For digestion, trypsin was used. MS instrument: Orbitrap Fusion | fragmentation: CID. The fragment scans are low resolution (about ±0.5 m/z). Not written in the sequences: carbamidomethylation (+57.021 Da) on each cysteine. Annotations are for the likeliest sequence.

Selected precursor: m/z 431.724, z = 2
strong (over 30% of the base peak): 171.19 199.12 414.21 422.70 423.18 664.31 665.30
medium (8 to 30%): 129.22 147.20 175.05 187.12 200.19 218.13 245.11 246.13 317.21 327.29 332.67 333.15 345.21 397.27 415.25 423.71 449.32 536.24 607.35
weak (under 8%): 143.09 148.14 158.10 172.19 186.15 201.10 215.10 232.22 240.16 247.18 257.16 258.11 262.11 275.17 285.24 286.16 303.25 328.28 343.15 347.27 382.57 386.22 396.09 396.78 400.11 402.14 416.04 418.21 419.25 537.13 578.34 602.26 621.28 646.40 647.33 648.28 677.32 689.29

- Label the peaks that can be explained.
  147.20: y1 | 449.32: y4 | 536.24: y5 | 664.31: y6 | 332.67: y6(2+) | 199.12: b2 | 327.29: b3 | 414.21: b4 | 602.26: b6 | 647.33: y6-NH3 | 397.27: b4-NH3 | 171.19: a2 | 386.22: a4 | 423.18: precursor-H2O(2+) | 415.25: b4 M+1 | 537.13: y5 M+1 | 665.30: y6 M+1

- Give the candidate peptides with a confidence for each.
  VVQSGMNK, 99%

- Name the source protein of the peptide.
  Aspartate aminotransferase (AB1Y20_003355, A0AB34JDE6), residues 83 to 90.